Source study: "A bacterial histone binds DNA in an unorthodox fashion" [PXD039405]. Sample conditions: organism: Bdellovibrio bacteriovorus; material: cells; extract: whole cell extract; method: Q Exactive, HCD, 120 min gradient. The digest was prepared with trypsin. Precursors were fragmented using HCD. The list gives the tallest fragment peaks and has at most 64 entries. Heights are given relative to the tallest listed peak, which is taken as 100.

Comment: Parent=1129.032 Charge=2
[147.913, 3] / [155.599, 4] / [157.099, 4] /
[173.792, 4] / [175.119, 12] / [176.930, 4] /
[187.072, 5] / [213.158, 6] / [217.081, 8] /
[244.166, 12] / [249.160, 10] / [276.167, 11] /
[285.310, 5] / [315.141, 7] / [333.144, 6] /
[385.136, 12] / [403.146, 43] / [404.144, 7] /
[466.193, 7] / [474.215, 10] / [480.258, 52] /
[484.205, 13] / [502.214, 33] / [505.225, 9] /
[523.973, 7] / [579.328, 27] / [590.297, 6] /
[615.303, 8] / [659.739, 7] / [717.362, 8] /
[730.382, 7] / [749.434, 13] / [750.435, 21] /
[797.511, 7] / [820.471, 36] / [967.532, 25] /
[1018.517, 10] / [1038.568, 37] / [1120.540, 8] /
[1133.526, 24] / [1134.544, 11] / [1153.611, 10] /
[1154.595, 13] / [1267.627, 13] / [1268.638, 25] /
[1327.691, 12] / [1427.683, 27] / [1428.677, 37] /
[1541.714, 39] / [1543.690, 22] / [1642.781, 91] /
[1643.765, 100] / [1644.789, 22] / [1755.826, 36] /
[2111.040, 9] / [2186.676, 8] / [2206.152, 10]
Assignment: DTEGVITNC[+57.0215]NDAFAGLVGFTR
How sure: near certain
Modifications: carbamidomethylation on C9 | Monoisotopic mass: 2256.0481 Da | Backbone bonds with an ion: 16 of 20 | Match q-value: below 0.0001 | Observed mass: 2256.049 Da
Matched peaks: internal GV (157.099) | y1 (175.119) | internal EG (187.072) | internal VI (213.158) | b2 (217.081) | y2 (276.167) | b4-H2O (385.136) | b4 (403.146) | y4 (480.258) | b5-H2O (484.205) | b5 (502.214) | y5 (579.328) | b6 (615.303) | y7 (749.434) | y8 (820.471) | y9 (967.532) | y10 (1038.568) | parent-NH3²⁺ (1120.540) | y11 (1153.611) | y12 (1267.627) | y13 (1427.683) | y13 isotope (1428.677) | y14 (1541.714) | y15 (1642.781) | y16 (1755.826)